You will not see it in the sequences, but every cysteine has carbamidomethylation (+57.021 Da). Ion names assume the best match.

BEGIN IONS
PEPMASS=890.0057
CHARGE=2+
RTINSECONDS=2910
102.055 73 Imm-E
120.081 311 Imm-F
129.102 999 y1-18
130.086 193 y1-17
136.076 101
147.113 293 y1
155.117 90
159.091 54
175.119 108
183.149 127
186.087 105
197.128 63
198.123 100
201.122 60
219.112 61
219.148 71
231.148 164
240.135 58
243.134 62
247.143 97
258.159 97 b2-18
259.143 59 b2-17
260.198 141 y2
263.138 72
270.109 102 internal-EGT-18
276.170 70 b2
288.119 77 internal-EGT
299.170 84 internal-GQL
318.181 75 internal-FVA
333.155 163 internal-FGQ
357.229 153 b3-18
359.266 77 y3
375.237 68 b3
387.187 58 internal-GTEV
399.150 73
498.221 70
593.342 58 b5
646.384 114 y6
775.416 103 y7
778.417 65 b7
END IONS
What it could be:
* KFVAFGQLIEGTEVLK 99%
Modified residues: none
Precursor mass error: -0.5 ppm
Share of listed intensity explained: 69%
Bonds covered: 9 of 15
Precursor neutral mass: 1777.997 Da
Order taken from the database: K1-F2, A4-F5, G6-Q7, G11-E13

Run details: Sample details: run type: standard. Dissociation method: HCD. Source: synthetic peptides.